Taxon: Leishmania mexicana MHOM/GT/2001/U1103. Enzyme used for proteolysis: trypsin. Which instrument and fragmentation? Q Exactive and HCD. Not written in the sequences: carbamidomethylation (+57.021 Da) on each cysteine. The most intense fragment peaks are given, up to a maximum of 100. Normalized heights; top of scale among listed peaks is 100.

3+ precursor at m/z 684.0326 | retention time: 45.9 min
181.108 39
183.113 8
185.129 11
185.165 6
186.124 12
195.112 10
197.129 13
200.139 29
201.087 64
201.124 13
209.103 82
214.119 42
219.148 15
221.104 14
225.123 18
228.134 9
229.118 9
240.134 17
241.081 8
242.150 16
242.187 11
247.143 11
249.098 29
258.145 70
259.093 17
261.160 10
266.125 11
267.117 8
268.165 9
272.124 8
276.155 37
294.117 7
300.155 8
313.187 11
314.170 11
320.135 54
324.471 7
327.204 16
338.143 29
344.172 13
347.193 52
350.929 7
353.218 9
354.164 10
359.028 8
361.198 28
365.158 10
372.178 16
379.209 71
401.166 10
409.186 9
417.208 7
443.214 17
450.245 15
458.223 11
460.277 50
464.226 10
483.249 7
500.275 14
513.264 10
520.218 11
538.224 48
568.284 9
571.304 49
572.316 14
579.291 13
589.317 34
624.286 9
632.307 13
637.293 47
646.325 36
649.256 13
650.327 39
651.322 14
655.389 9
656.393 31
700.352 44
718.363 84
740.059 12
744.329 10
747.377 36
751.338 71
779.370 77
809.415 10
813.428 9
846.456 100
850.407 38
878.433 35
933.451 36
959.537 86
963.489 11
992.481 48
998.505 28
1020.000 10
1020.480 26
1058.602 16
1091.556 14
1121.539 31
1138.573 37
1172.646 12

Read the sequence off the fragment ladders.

From precursor m/z 684.0326 and charge 3+, the neutral mass comes to 2049.076 Da.

y series, reading in from the C-terminus, initial value water plus a proton (19.018):
y2 276.155: +257.137 = a gap consistent with E + K, or R + T
y3 347.193: +71.038 = A
y4 460.277: +113.084 = L/I
y5 589.317: +129.040 = E
y6 718.363: +129.046 = E
y7 846.456: +128.093 = K
y8 959.537: +113.081 = L/I
y9 1058.602: +99.065 = V
y10 1172.646: +114.044 = N
Subtracting the last y ion from MH+: 877.44 = an unresolved gap

b ladder from the N-terminus, baseline proton = 1.007:
b2 242.150: +241.143 = a gap consistent with L/I + Q
b3 379.209: +137.059 = H
b4 450.245: +71.036 = A
b5 579.291: +129.046 = E
b6 650.327: +71.036 = A
b7 779.370: +129.043 = E
b8 878.433: +99.063 = V
b9 992.481: +114.048 = N
b10 1091.556: +99.075 = V

Partial sequence: [241.143 Da]HAEAEVNVLKEELA[257.137 Da]. L = Leu or Ile.

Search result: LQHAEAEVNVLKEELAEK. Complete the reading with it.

The gap of 241.143 is LQ, calculated 241.143.
The gap of 257.137 is EK, calculated 257.138.
The peptide's calculated mass is 2049.074 Da.

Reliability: confident
Ions assigned: 181.108 = HA-CO internal, 185.129 = LA internal, 186.124 = VN-CO internal, 201.087 = AE internal, 201.124 = EV-CO internal, 209.103 = HA internal, 214.119 = VN internal, 225.123 = b2-NH3, 229.118 = EV internal, 241.081 = EE-H2O internal, 242.150 = b2, 242.187 = LK internal, 258.145 = y2-H2O, 259.093 = EE internal, 266.125 = QH internal, 272.124 = AEA internal, 276.155 = y2, 300.155 = AEV internal, 313.187 = VNV internal, 314.170 = ELA internal, 320.135 = HAE-H2O internal, 327.204 = NVL internal, 338.143 = HAE internal, 347.193 = y3, 354.164 = EEL-H2O internal, 361.198 = b3-H2O, 372.178 = EEL internal, 379.209 = b3, 401.166 = AEAE internal, 409.186 = HAEA internal, 443.214 = EELA internal, 450.245 = b4, 460.277 = y4, 500.275 = LKEE internal, 571.304 = y5-H2O, 579.291 = b5, 589.317 = y5, 632.307 = b6-H2O, 650.327 = b6, 700.352 = y6-H2O, 718.363 = y6, 779.370 = b7, 846.456 = y7, 878.433 = b8, 959.537 = y8, 992.481 = b9, 1058.602 = y9, 1091.556 = b10, 1172.646 = y10